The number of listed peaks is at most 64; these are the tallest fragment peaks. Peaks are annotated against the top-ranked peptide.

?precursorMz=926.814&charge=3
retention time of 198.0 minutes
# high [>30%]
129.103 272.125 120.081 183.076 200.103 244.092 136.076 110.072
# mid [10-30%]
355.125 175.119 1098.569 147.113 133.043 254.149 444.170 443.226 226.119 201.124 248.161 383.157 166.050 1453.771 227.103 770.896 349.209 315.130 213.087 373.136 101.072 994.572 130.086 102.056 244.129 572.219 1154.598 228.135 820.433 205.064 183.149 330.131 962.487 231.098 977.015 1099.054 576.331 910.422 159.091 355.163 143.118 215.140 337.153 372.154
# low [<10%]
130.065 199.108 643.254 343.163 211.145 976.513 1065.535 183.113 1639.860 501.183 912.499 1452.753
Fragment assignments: 147.113 y1 +K, 248.161 y2 +T, 349.209 y3 +T, 576.331 y6 +GGL, 994.572 y9 +RVY, 1452.753 y13, 976.513 y18²⁺, 1154.598 y21²⁺ +INE, 200.103 b2 +AQ, 315.130 b3 +D, 372.154 b4 +G, 129.103 y1-H2O, 130.086 y1-NH3, 183.076 b2-NH3, 355.125 b4-NH3, 962.487 b18-NH3²⁺, 228.135 GGL internal, 272.125 DGV internal, 330.131 EEA internal, 373.136 NEE internal, 444.170 NEEA internal, 101.072 Q immonium, 102.056 E immonium, 136.076 Y immonium, 977.015 y18²⁺ iso1
Likeliest peptide: AQDGVINEEALSVTELDRVYGGLTTK
Reliability: 0.90
Chemical formula: C119H196N32O44
Intensity explained: 48%
Cleavages seen: 11 of 25
Protein's organism: Homo sapiens
Order not fixed by the main ion series: A1-Q2, I6-E8, E9-V13, T14-D17, R18-Y20, G21-L23

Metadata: Sample source (organism): Homo sapiens. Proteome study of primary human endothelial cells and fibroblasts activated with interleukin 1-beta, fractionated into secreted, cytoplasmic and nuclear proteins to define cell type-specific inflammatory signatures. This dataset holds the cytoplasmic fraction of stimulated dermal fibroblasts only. Cells stimulated with interleukin 1-beta, fractionated into cytoplasmic protein fraction, digested for bottom-up proteomics; data-dependent acquisition on a Q Exactive orbitrap, MaxQuant label-free quantification. Sample conditions: material: primary fibroblasts; treatment: interleukin 1-beta; extract: cytoplasmic fraction; method: Q Exactive, data-dependent, label-free. Fragmentation used: HCD.